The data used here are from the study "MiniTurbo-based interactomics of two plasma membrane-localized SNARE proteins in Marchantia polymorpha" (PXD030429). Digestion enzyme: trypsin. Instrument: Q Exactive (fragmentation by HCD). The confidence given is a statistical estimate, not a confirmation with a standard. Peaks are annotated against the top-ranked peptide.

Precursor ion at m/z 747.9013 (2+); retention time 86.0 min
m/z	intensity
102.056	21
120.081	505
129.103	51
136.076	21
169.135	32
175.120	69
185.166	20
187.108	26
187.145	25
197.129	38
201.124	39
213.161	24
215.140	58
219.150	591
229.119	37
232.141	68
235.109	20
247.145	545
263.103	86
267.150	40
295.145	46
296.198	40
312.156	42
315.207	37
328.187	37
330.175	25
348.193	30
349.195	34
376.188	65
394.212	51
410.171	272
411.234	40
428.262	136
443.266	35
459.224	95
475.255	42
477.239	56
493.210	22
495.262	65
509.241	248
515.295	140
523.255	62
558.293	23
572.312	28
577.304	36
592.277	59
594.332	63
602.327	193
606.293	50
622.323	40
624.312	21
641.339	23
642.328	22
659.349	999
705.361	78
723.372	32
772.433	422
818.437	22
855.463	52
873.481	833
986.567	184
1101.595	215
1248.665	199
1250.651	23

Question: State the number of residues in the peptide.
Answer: 14 residues.

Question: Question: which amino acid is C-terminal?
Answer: Residue: arginine (R).

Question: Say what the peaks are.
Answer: 659.349 -> y7; 873.481 -> y9; 219.150 -> a2; 247.145 -> b2; 120.081 -> imm(F); 772.433 -> y8; 410.171 -> internal-FFD; 509.241 -> b4; 1101.595 -> y11; 1248.665 -> y12; 602.327 -> y6; 986.567 -> y10; 515.295 -> y5; 428.262 -> y4; 263.103 -> internal-FD; 705.361 -> b6-H2O; 175.120 -> y1; 232.141 -> y2; 376.188 -> internal-FDI; 594.332 -> a5; 523.255 -> internal-FFDI; 215.140 -> internal-IT; 477.239 -> internal-FDIT; 855.463 -> y9-H2O; 394.212 -> b3; 295.145 -> internal-FF; 267.150 -> internal-FF-CO; 411.234 -> y4-NH3; 622.323 -> b5; 201.124 -> internal-DI-CO; 197.129 -> internal-PV; 229.119 -> internal-DI; 169.135 -> internal-PV-CO; 723.372 -> b6; 187.145 -> internal-IT-CO; 330.175 -> y7(2+); 641.339 -> y7-H2O; 642.328 -> y7-NH3; 235.109 -> internal-FD-CO

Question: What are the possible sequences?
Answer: VFFDITIGSSPVGR (99%)